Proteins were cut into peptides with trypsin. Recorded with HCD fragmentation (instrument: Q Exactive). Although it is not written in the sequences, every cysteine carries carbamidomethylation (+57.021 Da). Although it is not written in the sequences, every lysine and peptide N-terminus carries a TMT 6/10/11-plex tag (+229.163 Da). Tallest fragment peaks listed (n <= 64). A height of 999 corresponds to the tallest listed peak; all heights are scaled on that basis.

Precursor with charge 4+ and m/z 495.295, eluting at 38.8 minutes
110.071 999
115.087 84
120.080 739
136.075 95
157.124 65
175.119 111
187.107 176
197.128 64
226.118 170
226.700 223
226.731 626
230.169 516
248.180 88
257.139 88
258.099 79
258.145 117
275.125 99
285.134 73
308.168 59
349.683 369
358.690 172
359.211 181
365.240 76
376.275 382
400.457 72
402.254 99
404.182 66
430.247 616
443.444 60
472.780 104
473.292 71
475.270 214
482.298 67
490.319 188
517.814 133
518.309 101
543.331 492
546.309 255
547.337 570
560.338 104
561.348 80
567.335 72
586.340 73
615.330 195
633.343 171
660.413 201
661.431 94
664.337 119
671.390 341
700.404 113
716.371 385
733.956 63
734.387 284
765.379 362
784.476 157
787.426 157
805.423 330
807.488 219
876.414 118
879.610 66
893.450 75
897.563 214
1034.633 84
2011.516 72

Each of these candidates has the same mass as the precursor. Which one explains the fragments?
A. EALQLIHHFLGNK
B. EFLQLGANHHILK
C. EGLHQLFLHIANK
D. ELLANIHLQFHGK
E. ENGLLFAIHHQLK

Option A, EALQLIHHFLGNK. b and y ions matched to peaks: 15 for A, 2 for B, 5 for C, 3 for D and 2 for E.

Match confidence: high, 99%
Peak assignments: imm. H at 110.071; imm. F at 120.080; intact tag at 230.169; int HF-28 at 257.139; int HH at 275.125; int HF at 285.134; b1 at 359.211; y1 at 376.275; a2 at 402.254; b2 at 430.247; y6^2 at 472.780; y2-17 at 473.292; y2 at 490.319; b7^2 at 517.814; b7^2 isotope at 518.309; b3 at 543.331; y3 at 547.337; b8^2 at 586.340; y4 at 660.413; b4 at 671.390; b5 at 784.476; y5 at 807.488; b6 at 897.563; b7 at 1034.633